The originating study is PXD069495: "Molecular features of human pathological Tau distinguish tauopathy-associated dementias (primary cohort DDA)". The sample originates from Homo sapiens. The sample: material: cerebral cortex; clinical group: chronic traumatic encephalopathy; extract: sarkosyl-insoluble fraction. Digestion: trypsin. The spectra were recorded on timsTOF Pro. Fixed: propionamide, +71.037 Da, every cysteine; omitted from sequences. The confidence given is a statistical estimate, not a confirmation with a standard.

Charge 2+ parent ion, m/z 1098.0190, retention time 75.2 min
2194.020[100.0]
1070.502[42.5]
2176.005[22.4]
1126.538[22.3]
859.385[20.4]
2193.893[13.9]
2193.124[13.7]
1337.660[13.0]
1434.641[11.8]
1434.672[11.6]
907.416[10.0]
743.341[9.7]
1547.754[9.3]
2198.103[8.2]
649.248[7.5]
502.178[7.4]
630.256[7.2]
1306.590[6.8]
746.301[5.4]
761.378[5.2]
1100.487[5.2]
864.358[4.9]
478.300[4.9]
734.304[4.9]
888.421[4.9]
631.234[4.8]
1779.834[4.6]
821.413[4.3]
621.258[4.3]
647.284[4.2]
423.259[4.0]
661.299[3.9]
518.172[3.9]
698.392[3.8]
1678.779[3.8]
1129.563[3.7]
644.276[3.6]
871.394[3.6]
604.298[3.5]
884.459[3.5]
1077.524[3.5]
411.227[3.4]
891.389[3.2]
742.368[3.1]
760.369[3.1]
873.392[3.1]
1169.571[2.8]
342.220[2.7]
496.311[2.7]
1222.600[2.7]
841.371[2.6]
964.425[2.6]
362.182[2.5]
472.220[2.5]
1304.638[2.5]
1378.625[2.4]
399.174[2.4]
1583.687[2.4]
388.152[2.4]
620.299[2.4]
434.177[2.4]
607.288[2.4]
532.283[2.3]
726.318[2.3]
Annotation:
- 907.416: y7
- 1100.487: b11-H2O
- 1077.524: y9
- 411.227: b4-NH3
- 891.389: b8
- 873.392: b8-H2O
- 1304.638: y12
- 607.288: y5
Peptide call: QLVSCSSDGGIAVWNMDVSR
Certainty: low, 60%
Alternatives: nothing close
Measured neutral mass: 2194.023 Da